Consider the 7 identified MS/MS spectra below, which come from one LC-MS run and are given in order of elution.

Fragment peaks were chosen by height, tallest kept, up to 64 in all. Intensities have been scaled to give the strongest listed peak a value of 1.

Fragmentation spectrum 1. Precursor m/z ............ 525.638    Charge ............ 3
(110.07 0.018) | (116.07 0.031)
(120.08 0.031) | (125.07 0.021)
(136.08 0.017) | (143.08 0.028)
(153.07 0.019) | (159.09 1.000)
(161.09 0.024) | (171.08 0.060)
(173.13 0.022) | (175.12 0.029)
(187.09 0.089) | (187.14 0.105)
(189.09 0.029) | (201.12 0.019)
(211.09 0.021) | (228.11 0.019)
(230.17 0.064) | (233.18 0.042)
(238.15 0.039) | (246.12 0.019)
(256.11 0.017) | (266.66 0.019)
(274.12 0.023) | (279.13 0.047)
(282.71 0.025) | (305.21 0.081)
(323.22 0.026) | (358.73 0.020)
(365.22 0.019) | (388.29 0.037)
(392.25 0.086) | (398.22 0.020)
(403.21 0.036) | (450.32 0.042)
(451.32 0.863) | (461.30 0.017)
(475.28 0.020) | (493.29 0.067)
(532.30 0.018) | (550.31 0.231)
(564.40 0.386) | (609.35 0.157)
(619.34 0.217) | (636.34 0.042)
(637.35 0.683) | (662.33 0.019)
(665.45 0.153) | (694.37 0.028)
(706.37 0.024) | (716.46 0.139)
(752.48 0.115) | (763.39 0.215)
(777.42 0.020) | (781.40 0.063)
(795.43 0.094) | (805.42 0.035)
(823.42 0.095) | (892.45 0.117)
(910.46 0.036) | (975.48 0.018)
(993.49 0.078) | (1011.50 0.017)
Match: (+304.21)-STGSWSTLK(+304.21) 99%
Molecular formula: C58[13C]14H117N13[15N]4O21
Measured neutral mass: 1573.892 Da
Residues the ladder does not order: none
Annotated peaks:
(110.07 0.018) (?) | (116.07 0.031) (?)
(120.08 0.031) (?) | (125.07 0.021) (?)
(136.08 0.017) (?) | (143.08 0.028) (?)
(153.07 0.019) (?) | (159.09 1.000) (immonium W)
(161.09 0.024) (internal ST-CO) | (171.08 0.060) (internal ST-H2O)
(173.13 0.022) (?) | (175.12 0.029) (?)
(187.09 0.089) (?) | (187.14 0.105) (?)
(189.09 0.029) (internal ST) | (201.12 0.019) (?)
(211.09 0.021) (?) | (228.11 0.019) (?)
(230.17 0.064) (?) | (233.18 0.042) (?)
(238.15 0.039) (?) | (246.12 0.019) (internal SW-CO)
(256.11 0.017) (internal SW-H2O) | (266.66 0.019) (?)
(274.12 0.023) (internal SW) | (279.13 0.047) (?)
(282.71 0.025) (y_2++) | (305.21 0.081) (whole tag)
(323.22 0.026) (?) | (358.73 0.020) (?)
(365.22 0.019) (?) | (388.29 0.037) (?)
(392.25 0.086) (b_1+) | (398.22 0.020) (?)
(403.21 0.036) (?) | (450.32 0.042) (?)
(451.32 0.863) (y_1+) | (461.30 0.017) (?)
(475.28 0.020) (b_2-H2O+) | (493.29 0.067) (b_2+)
(532.30 0.018) (b_3-H2O+) | (550.31 0.231) (b_3+)
(564.40 0.386) (y_2+) | (609.35 0.157) (a_4+)
(619.34 0.217) (b_4-H2O+) | (636.34 0.042) (?)
(637.35 0.683) (b_4+) | (662.33 0.019) (?)
(665.45 0.153) (y_3+) | (694.37 0.028) (?)
(706.37 0.024) (?) | (716.46 0.139) (?)
(752.48 0.115) (y_4+) | (763.39 0.215) (?)
(777.42 0.020) (?) | (781.40 0.063) (?)
(795.43 0.094) (a_5+) | (805.42 0.035) (b_5-H2O+)
(823.42 0.095) (b_5+) | (892.45 0.117) (b_6-H2O+)
(910.46 0.036) (b_6+) | (975.48 0.018) (?)
(993.49 0.078) (b_7-H2O+) | (1011.50 0.017) (b_7+)

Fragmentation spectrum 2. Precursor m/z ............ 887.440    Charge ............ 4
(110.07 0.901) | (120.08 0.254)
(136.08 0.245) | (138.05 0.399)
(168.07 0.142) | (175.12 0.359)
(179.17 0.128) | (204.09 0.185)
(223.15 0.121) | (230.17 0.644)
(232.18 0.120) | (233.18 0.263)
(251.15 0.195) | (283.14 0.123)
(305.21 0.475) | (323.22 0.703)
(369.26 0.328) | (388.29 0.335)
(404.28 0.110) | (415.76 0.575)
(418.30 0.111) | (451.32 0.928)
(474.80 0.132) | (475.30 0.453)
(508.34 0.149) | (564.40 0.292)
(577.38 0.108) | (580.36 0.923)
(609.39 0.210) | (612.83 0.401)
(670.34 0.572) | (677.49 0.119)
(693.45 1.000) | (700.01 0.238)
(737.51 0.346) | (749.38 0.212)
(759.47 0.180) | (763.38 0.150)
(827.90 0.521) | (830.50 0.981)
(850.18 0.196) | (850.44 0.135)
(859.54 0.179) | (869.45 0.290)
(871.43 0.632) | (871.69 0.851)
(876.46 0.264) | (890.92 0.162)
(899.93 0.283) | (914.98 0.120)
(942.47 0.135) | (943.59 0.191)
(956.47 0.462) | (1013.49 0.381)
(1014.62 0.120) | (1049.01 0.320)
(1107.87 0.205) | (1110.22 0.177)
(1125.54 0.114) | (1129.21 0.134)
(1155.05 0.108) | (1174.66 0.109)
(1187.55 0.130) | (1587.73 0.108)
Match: (+304.21)-K(+304.21)PDC(+57.02)DDWESGLNAM(+15.99)EC(+57.02)ALHLEK(+304.21) 99%
Molecular formula: C133[13C]21H243N33[15N]6O49S3
Measured neutral mass: 3545.731 Da
Residues the ladder does not order: P2-D3, C4-D5, S9-G10, M14-E15
Annotated peaks:
(110.07 0.901) (immonium H) | (120.08 0.254) (?)
(136.08 0.245) (?) | (138.05 0.399) (?)
(168.07 0.142) (?) | (175.12 0.359) (?)
(179.17 0.128) (?) | (204.09 0.185) (?)
(223.15 0.121) (internal LH-CO) | (230.17 0.644) (?)
(232.18 0.120) (?) | (233.18 0.263) (?)
(251.15 0.195) (internal LH) | (283.14 0.123) (?)
(305.21 0.475) (whole tag) | (323.22 0.703) (?)
(369.26 0.328) (b_1++) | (388.29 0.335) (?)
(404.28 0.110) (?) | (415.76 0.575) (y_4++)
(418.30 0.111) (?) | (451.32 0.928) (y_1+)
(474.80 0.132) (?) | (475.30 0.453) (b_3++)
(508.34 0.149) (?) | (564.40 0.292) (?)
(577.38 0.108) (?) | (580.36 0.923) (y_2+)
(609.39 0.210) (?) | (612.83 0.401) (b_5++)
(670.34 0.572) (b_6++) | (677.49 0.119) (?)
(693.45 1.000) (y_3+) | (700.01 0.238) (?)
(737.51 0.346) (b_1+) | (749.38 0.212) (?)
(759.47 0.180) (?) | (763.38 0.150) (b_7++)
(827.90 0.521) (b_8++) | (830.50 0.981) (y_4+)
(850.18 0.196) (?) | (850.44 0.135) (?)
(859.54 0.179) (?) | (869.45 0.290) (?)
(871.43 0.632) (?) | (871.69 0.851) (?)
(876.46 0.264) (?) | (890.92 0.162) (b_10-H2O++)
(899.93 0.283) (b_10++) | (914.98 0.120) (?)
(942.47 0.135) (?) | (943.59 0.191) (y_5+)
(956.47 0.462) (b_11++) | (1013.49 0.381) (b_12++)
(1014.62 0.120) (y_6+) | (1049.01 0.320) (b_13++)
(1107.87 0.205) (?) | (1110.22 0.177) (?)
(1125.54 0.114) (?) | (1129.21 0.134) (?)
(1155.05 0.108) (?) | (1174.66 0.109) (y_7+)
(1187.55 0.130) (?) | (1587.73 0.108) (?)

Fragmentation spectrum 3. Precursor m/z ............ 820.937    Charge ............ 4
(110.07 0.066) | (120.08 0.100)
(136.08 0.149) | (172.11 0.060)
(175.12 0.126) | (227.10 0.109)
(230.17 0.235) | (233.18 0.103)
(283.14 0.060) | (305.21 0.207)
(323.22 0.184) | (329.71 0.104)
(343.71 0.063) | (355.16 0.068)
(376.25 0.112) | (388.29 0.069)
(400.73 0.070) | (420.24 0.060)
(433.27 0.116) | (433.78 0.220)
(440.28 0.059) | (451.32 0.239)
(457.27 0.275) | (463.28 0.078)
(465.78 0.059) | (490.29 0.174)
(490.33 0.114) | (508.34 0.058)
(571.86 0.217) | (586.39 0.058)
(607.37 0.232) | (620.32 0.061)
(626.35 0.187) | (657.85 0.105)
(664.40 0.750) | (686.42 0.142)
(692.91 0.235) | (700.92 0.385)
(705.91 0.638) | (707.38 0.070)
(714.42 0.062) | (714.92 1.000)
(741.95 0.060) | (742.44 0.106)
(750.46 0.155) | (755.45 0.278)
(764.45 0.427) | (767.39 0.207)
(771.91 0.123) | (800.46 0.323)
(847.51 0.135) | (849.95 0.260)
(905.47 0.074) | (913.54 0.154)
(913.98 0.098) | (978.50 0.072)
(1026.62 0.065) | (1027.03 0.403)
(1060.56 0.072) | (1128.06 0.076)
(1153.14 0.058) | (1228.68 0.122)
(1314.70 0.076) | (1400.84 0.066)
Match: (+304.21)-QGPVNLLSDPEQGVEVTGQYEREK(+304.21) 99%
Molecular formula: C130[13C]14H232N34[15N]4O48
Measured neutral mass: 3279.719 Da
Residues the ladder does not order: P3-V4, S8-D9, G13-V14, T17-E23
Annotated peaks:
(110.07 0.066) (?) | (120.08 0.100) (?)
(136.08 0.149) (immonium Y) | (172.11 0.060) (?)
(175.12 0.126) (?) | (227.10 0.109) (?)
(230.17 0.235) (?) | (233.18 0.103) (?)
(283.14 0.060) (?) | (305.21 0.207) (whole tag)
(323.22 0.184) (?) | (329.71 0.104) (?)
(343.71 0.063) (?) | (355.16 0.068) (internal PEQ)
(376.25 0.112) (?) | (388.29 0.069) (?)
(400.73 0.070) (?) | (420.24 0.060) (?)
(433.27 0.116) (b_1+) | (433.78 0.220) (?)
(440.28 0.059) (internal VNLL) | (451.32 0.239) (y_1+)
(457.27 0.275) (?) | (463.28 0.078) (?)
(465.78 0.059) (?) | (490.29 0.174) (b_2+)
(490.33 0.114) (?) | (508.34 0.058) (?)
(571.86 0.217) (?) | (586.39 0.058) (?)
(607.37 0.232) (?) | (620.32 0.061) (?)
(626.35 0.187) (?) | (657.85 0.105) (y_8++)
(664.40 0.750) (?) | (686.42 0.142) (b_4+)
(692.91 0.235) (?) | (700.92 0.385) (?)
(705.91 0.638) (?) | (707.38 0.070) (y_9++)
(714.42 0.062) (?) | (714.92 1.000) (?)
(741.95 0.060) (?) | (742.44 0.106) (?)
(750.46 0.155) (?) | (755.45 0.278) (?)
(764.45 0.427) (?) | (767.39 0.207) (?)
(771.91 0.123) (y_10++) | (800.46 0.323) (b_5+)
(847.51 0.135) (?) | (849.95 0.260) (y_12++)
(905.47 0.074) (y_13-NH3++) | (913.54 0.154) (b_6+)
(913.98 0.098) (y_13++) | (978.50 0.072) (y_14++)
(1026.62 0.065) (b_7+) | (1027.03 0.403) (y_15++)
(1060.56 0.072) (?) | (1128.06 0.076) (y_17++)
(1153.14 0.058) (?) | (1228.68 0.122) (b_9+)
(1314.70 0.076) (y_8+) | (1400.84 0.066) (?)

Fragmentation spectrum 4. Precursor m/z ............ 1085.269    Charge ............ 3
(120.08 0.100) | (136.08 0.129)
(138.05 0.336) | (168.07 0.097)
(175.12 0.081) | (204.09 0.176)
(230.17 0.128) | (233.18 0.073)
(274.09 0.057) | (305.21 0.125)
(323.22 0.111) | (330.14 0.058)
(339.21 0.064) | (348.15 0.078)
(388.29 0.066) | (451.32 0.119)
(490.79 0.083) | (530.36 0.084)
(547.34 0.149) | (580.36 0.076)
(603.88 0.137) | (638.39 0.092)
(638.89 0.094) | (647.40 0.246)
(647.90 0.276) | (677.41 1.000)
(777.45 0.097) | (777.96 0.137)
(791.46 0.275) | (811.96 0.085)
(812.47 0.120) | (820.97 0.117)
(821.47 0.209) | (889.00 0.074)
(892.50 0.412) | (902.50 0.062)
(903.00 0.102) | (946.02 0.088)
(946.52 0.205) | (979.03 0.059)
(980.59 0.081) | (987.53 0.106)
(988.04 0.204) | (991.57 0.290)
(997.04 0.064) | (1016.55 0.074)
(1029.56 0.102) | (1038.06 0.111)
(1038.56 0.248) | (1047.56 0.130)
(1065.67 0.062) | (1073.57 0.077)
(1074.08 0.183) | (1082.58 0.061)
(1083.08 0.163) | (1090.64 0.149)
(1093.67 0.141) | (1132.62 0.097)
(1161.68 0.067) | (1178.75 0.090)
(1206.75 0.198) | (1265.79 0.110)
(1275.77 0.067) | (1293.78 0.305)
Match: (+304.21)-RYTIAALLSPYSYSTTAVVTNPK(+304.21)E 99%
Molecular formula: C136[13C]14H239N31[15N]4O44
Measured neutral mass: 3252.785 Da
Residues the ladder does not order: R1-A6, P10-Y11, K23-E24
Annotated peaks:
(120.08 0.100) (?) | (136.08 0.129) (immonium Y)
(138.05 0.336) (?) | (168.07 0.097) (?)
(175.12 0.081) (?) | (204.09 0.176) (?)
(230.17 0.128) (?) | (233.18 0.073) (?)
(274.09 0.057) (?) | (305.21 0.125) (whole tag)
(323.22 0.111) (?) | (330.14 0.058) (internal SPY-H2O)
(339.21 0.064) (y_3++) | (348.15 0.078) (internal SPY)
(388.29 0.066) (?) | (451.32 0.119) (?)
(490.79 0.083) (b_6++) | (530.36 0.084) (internal PK(+304.21))
(547.34 0.149) (b_7++) | (580.36 0.076) (y_2+)
(603.88 0.137) (b_8++) | (638.39 0.092) (b_9-H2O++)
(638.89 0.094) (b_9-H2O++ isotope) | (647.40 0.246) (b_9++)
(647.90 0.276) (b_9++ isotope) | (677.41 1.000) (y_3+)
(777.45 0.097) (b_11++) | (777.96 0.137) (b_11++ isotope)
(791.46 0.275) (y_4+) | (811.96 0.085) (b_12-H2O++)
(812.47 0.120) (b_12-H2O++ isotope) | (820.97 0.117) (b_12++)
(821.47 0.209) (b_12++ isotope) | (889.00 0.074) (?)
(892.50 0.412) (y_5+) | (902.50 0.062) (b_13++)
(903.00 0.102) (b_13++ isotope) | (946.02 0.088) (b_14++)
(946.52 0.205) (?) | (979.03 0.059) (?)
(980.59 0.081) (b_6+) | (987.53 0.106) (b_15-H2O++)
(988.04 0.204) (b_15-H2O++ isotope) | (991.57 0.290) (y_6+)
(997.04 0.064) (?) | (1016.55 0.074) (?)
(1029.56 0.102) (?) | (1038.06 0.111) (b_16-H2O++)
(1038.56 0.248) (b_16-NH3++) | (1047.56 0.130) (?)
(1065.67 0.062) (a_7+) | (1073.57 0.077) (b_17-H2O++)
(1074.08 0.183) (b_17-NH3++) | (1082.58 0.061) (b_17++)
(1083.08 0.163) (?) | (1090.64 0.149) (y_7+)
(1093.67 0.141) (b_7+) | (1132.62 0.097) (?)
(1161.68 0.067) (y_8+) | (1178.75 0.090) (a_8+)
(1206.75 0.198) (b_8+) | (1265.79 0.110) (a_9+)
(1275.77 0.067) (b_9-H2O+) | (1293.78 0.305) (b_9+)

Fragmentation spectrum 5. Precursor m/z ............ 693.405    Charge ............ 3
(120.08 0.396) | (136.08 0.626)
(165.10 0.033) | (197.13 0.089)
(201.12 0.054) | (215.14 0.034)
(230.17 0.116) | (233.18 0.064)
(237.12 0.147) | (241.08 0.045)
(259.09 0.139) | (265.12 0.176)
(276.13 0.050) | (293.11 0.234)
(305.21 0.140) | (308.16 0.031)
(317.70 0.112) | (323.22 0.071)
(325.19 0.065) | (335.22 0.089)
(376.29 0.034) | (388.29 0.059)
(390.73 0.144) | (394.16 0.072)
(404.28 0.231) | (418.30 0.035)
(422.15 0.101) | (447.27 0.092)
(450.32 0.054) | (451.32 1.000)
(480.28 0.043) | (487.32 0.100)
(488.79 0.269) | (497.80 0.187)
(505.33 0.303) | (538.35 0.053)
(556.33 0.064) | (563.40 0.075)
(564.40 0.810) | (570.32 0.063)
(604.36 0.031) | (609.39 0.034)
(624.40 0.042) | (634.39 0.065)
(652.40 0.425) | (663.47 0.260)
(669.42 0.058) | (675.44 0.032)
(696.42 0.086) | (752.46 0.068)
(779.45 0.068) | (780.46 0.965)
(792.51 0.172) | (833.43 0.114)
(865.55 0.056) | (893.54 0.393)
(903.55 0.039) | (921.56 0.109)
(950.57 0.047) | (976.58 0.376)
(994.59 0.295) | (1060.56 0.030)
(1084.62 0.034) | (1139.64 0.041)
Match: (+304.21)-VTFQLTYEEVLK(+304.21) 99%
Molecular formula: C85[13C]14H158N16[15N]4O27
Measured neutral mass: 2077.193 Da
Residues the ladder does not order: none
Annotated peaks:
(120.08 0.396) (immonium F) | (136.08 0.626) (immonium Y)
(165.10 0.033) (?) | (197.13 0.089) (internal LT-H2O)
(201.12 0.054) (?) | (215.14 0.034) (internal LT)
(230.17 0.116) (?) | (233.18 0.064) (?)
(237.12 0.147) (internal TY-CO) | (241.08 0.045) (internal EE-H2O)
(259.09 0.139) (internal EE) | (265.12 0.176) (internal TY)
(276.13 0.050) (internal FQ) | (293.11 0.234) (internal YE)
(305.21 0.140) (whole tag) | (308.16 0.031) (?)
(317.70 0.112) (?) | (323.22 0.071) (?)
(325.19 0.065) (?) | (335.22 0.089) (?)
(376.29 0.034) (a_1+) | (388.29 0.059) (?)
(390.73 0.144) (?) | (394.16 0.072) (internal TYE)
(404.28 0.231) (b_1+) | (418.30 0.035) (?)
(422.15 0.101) (internal YEE) | (447.27 0.092) (?)
(450.32 0.054) (?) | (451.32 1.000) (y_1+)
(480.28 0.043) (?) | (487.32 0.100) (b_2-H2O+)
(488.79 0.269) (?) | (497.80 0.187) (?)
(505.33 0.303) (b_2+) | (538.35 0.053) (?)
(556.33 0.064) (?) | (563.40 0.075) (?)
(564.40 0.810) (y_2+) | (570.32 0.063) (?)
(604.36 0.031) (?) | (609.39 0.034) (?)
(624.40 0.042) (a_3+) | (634.39 0.065) (b_3-H2O+)
(652.40 0.425) (b_3+) | (663.47 0.260) (y_3+)
(669.42 0.058) (?) | (675.44 0.032) (?)
(696.42 0.086) (?) | (752.46 0.068) (a_4+)
(779.45 0.068) (?) | (780.46 0.965) (b_4+)
(792.51 0.172) (y_4+) | (833.43 0.114) (?)
(865.55 0.056) (a_5+) | (893.54 0.393) (b_5+)
(903.55 0.039) (y_5-H2O+) | (921.56 0.109) (y_5+)
(950.57 0.047) (?) | (976.58 0.376) (b_6-H2O+)
(994.59 0.295) (b_6+) | (1060.56 0.030) (?)
(1084.62 0.034) (y_6+) | (1139.64 0.041) (b_7-H2O+)

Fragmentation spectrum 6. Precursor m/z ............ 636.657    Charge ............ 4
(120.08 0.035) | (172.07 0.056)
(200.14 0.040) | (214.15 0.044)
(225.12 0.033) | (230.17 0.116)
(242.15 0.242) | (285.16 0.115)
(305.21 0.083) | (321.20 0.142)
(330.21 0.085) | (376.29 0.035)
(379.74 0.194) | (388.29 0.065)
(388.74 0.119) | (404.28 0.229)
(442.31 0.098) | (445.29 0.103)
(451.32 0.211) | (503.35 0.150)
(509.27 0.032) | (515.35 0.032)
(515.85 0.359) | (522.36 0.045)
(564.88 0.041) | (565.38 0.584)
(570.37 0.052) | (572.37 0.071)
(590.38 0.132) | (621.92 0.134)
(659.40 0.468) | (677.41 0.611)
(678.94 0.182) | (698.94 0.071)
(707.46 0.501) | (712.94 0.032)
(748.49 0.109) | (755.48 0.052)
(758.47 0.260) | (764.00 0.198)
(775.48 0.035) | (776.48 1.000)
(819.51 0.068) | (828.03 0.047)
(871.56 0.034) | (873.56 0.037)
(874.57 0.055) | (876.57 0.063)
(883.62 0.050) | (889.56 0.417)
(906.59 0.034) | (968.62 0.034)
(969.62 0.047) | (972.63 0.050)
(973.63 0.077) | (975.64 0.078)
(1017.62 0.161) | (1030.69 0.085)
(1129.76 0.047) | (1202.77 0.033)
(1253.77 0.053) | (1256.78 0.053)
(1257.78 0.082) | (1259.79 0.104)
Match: (+304.21)-VVSSVLQLGNIVFK(+304.21)K(+304.21) 99%
Molecular formula: C100[13C]21H206N22[15N]6O29
Measured neutral mass: 2542.599 Da
Residues the ladder does not order: none
Annotated peaks:
(120.08 0.035) (immonium F) | (172.07 0.056) (internal GN)
(200.14 0.040) (?) | (214.15 0.044) (internal LQ-CO)
(225.12 0.033) (?) | (230.17 0.116) (?)
(242.15 0.242) (internal LQ) | (285.16 0.115) (internal LGN)
(305.21 0.083) (whole tag) | (321.20 0.142) (?)
(330.21 0.085) (?) | (376.29 0.035) (a_1+)
(379.74 0.194) (?) | (388.29 0.065) (?)
(388.74 0.119) (?) | (404.28 0.229) (b_1+)
(442.31 0.098) (y_2++) | (445.29 0.103) (?)
(451.32 0.211) (y_1+) | (503.35 0.150) (b_2+)
(509.27 0.032) (?) | (515.35 0.032) (?)
(515.85 0.359) (y_3++) | (522.36 0.045) (?)
(564.88 0.041) (?) | (565.38 0.584) (y_4++)
(570.37 0.052) (?) | (572.37 0.071) (b_3-H2O+)
(590.38 0.132) (b_3+) | (621.92 0.134) (y_5++)
(659.40 0.468) (b_4-H2O+) | (677.41 0.611) (b_4+)
(678.94 0.182) (y_6++) | (698.94 0.071) (y_7-NH3++)
(707.46 0.501) (y_7++) | (712.94 0.032) (?)
(748.49 0.109) (a_5+) | (755.48 0.052) (y_8-NH3++)
(758.47 0.260) (b_5-H2O+) | (764.00 0.198) (y_8++)
(775.48 0.035) (?) | (776.48 1.000) (b_5+)
(819.51 0.068) (y_9-NH3++) | (828.03 0.047) (y_9++)
(871.56 0.034) (b_6-H2O+) | (873.56 0.037) (?)
(874.57 0.055) (?) | (876.57 0.063) (?)
(883.62 0.050) (y_2+) | (889.56 0.417) (b_6+)
(906.59 0.034) (?) | (968.62 0.034) (y_12-H2O++)
(969.62 0.047) (?) | (972.63 0.050) (?)
(973.63 0.077) (?) | (975.64 0.078) (?)
(1017.62 0.161) (b_7+) | (1030.69 0.085) (y_3+)
(1129.76 0.047) (y_4+) | (1202.77 0.033) (?)
(1253.77 0.053) (?) | (1256.78 0.053) (?)
(1257.78 0.082) (?) | (1259.79 0.104) (?)

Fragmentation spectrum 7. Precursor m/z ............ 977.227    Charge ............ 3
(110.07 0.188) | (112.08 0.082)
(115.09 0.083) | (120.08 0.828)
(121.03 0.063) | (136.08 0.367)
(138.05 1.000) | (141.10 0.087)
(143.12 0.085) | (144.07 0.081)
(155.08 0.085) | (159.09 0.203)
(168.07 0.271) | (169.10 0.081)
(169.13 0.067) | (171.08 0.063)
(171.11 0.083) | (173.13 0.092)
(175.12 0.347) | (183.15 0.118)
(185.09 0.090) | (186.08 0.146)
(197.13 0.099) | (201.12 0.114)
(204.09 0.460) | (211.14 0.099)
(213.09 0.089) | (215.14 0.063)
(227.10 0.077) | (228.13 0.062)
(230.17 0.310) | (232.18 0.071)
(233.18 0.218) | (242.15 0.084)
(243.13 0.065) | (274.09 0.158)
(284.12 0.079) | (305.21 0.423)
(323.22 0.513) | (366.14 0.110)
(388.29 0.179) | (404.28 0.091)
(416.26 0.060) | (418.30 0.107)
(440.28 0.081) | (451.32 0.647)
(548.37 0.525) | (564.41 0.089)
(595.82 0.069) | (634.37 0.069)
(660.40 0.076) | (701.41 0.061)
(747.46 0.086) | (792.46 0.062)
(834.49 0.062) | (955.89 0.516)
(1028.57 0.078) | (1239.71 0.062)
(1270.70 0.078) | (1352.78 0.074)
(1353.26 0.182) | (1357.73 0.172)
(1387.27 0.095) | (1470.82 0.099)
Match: (+304.21)-M(+15.99)ALEVYK(+304.21)LSLEIEQLELQR 90%
Molecular formula: C119[13C]14H223N27[15N]4O39S
Measured neutral mass: 2928.659 Da
Residues the ladder does not order: A2-K7, L10-E11, I12-E16, L17-Q18
Annotated peaks:
(110.07 0.188) (?) | (112.08 0.082) (?)
(115.09 0.083) (?) | (120.08 0.828) (?)
(121.03 0.063) (?) | (136.08 0.367) (immonium Y)
(138.05 1.000) (?) | (141.10 0.087) (?)
(143.12 0.085) (?) | (144.07 0.081) (?)
(155.08 0.085) (?) | (159.09 0.203) (?)
(168.07 0.271) (?) | (169.10 0.081) (?)
(169.13 0.067) (?) | (171.08 0.063) (?)
(171.11 0.083) (?) | (173.13 0.092) (?)
(175.12 0.347) (y_1+) | (183.15 0.118) (?)
(185.09 0.090) (?) | (186.08 0.146) (?)
(197.13 0.099) (?) | (201.12 0.114) (?)
(204.09 0.460) (?) | (211.14 0.099) (?)
(213.09 0.089) (?) | (215.14 0.063) (?)
(227.10 0.077) (?) | (228.13 0.062) (?)
(230.17 0.310) (?) | (232.18 0.071) (?)
(233.18 0.218) (?) | (242.15 0.084) (?)
(243.13 0.065) (?) | (274.09 0.158) (?)
(284.12 0.079) (?) | (305.21 0.423) (whole tag)
(323.22 0.513) (?) | (366.14 0.110) (?)
(388.29 0.179) (?) | (404.28 0.091) (?)
(416.26 0.060) (y_3+) | (418.30 0.107) (?)
(440.28 0.081) (?) | (451.32 0.647) (?)
(548.37 0.525) (?) | (564.41 0.089) (?)
(595.82 0.069) (?) | (634.37 0.069) (?)
(660.40 0.076) (?) | (701.41 0.061) (b_4-CH4SO+)
(747.46 0.086) (?) | (792.46 0.062) (?)
(834.49 0.062) (?) | (955.89 0.516) (precursor-CH4SO+++)
(1028.57 0.078) (y_8+) | (1239.71 0.062) (y_18++)
(1270.70 0.078) (y_10+) | (1352.78 0.074) (?)
(1353.26 0.182) (?) | (1357.73 0.172) (y_11+)
(1387.27 0.095) (?) | (1470.82 0.099) (y_12+)

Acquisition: Taxonomy: Homo sapiens. Proteolytic enzyme: trypsin. Instrument = Orbitrap Exploris 480; fragmentation = HCD.